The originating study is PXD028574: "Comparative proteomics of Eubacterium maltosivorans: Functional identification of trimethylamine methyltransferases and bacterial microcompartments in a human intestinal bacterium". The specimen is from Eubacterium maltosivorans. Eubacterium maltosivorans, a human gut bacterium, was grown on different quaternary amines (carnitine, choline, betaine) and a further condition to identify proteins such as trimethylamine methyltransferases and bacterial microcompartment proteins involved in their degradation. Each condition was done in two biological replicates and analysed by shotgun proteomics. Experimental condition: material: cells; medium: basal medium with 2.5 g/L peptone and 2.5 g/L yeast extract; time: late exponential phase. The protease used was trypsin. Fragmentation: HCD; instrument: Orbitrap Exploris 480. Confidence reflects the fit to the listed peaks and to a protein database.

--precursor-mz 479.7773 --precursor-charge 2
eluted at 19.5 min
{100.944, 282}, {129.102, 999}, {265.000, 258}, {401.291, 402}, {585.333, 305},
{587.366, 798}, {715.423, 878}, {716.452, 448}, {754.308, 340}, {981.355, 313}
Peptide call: DKQWIIR, 98%
Modified residues: none
Molecular formula: C44H71N13O11
Theoretical neutral mass: 957.5396 Da
Error: +0.5 ppm
Explained intensity: 41%
Measured neutral mass: 957.540 Da
Residues the ladder does not order: D1-K2, I5-R7
Labelled peaks:
* 715.423 = y5
* 587.366 = y4
* 401.291 = y3